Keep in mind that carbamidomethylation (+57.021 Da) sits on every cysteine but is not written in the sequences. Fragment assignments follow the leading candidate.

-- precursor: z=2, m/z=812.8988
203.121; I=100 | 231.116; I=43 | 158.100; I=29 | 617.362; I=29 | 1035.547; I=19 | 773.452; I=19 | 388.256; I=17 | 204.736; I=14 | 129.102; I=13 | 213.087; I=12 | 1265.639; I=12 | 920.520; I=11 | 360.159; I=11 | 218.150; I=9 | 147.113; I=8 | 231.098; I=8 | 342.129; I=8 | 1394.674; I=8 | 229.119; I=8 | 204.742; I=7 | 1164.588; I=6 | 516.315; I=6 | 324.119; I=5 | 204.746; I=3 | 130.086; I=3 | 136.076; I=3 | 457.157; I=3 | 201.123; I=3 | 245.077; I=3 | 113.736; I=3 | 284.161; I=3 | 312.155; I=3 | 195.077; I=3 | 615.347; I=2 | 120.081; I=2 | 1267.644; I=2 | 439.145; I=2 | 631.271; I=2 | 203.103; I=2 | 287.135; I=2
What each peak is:
147.113,y1 +K
218.150,y2 +A
388.256,y4 +GL
516.315,y5 +Q
617.362,y6 +T
773.452,y8 +GV
920.520,y9 +F
1035.547,y10 +D
1164.588,y11 +E
1265.639,y12 +T
1394.674,y13 +E
231.116,b2 +MV
360.159,b3 +E
129.102,y1-H2O
130.086,y1-NH3
201.123,y2-NH3
203.121,a2
203.103,int. ET-CO
213.087,int. ET-H2O
229.119,int. VE
231.098,int. ET
245.077,int. ED
287.135,int. TQG
120.081,immonium F
Rank 1: MVETEDFGVTQGLAK (prob. 0.99)
PTMs: none | Chemical formula: C70H113N17O25S | Matched intensity: 79% | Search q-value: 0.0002 | Order not fixed by the main ion series: M1-V2, G8-V9, G12-L13

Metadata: Enzyme: trypsin. Note that the instrument was Q Exactive.